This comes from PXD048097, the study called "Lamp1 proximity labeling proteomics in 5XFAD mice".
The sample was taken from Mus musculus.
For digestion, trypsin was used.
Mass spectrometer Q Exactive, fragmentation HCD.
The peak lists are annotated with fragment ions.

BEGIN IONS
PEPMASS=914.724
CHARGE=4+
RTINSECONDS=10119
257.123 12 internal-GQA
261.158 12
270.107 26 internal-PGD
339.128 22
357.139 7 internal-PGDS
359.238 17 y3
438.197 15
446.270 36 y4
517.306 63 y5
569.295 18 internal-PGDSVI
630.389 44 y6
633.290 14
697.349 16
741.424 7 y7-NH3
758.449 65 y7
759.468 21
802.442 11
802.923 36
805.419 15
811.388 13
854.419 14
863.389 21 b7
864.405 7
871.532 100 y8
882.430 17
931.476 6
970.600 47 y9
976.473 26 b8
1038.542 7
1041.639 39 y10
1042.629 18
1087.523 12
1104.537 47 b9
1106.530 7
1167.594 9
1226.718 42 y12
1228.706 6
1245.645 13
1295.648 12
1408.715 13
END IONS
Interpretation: MLVDFEQLQPGDSVIQNASNSGVGQAVIQIASALR
Est. probability: 0.90
Mods: none
Formula: C157H259N45O53S
Calculated monoisotopic mass: 3654.8676 Da
Matched intensity: 66%
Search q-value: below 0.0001
Organism: Mus musculus
Measured neutral mass: 3654.867 Da
Stretches of unproven order: M1-Q7, P10-V23, G24-Q25, A33-R35